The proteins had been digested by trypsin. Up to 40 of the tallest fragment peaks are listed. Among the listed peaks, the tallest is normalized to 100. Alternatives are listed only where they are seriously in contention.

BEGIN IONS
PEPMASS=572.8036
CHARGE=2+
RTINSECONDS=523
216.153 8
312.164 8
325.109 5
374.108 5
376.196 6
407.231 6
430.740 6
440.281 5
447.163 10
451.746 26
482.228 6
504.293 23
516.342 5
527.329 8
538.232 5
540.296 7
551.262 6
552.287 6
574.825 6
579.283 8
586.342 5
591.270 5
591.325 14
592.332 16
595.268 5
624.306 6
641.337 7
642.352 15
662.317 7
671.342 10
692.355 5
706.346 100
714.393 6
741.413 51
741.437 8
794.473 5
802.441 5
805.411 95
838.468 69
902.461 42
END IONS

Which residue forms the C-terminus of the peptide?
Lysine, i.e. K.

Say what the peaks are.
706.346: y6, 805.411: y7, 838.468: y8-CH4SO, 741.413: y7-CH4SO, 902.461: y8, 504.293: y4, 591.325: y5, 407.231: y3

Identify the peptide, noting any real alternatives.
ELPVDSPM(+15.99)LK (very strong)

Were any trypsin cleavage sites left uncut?
No, none.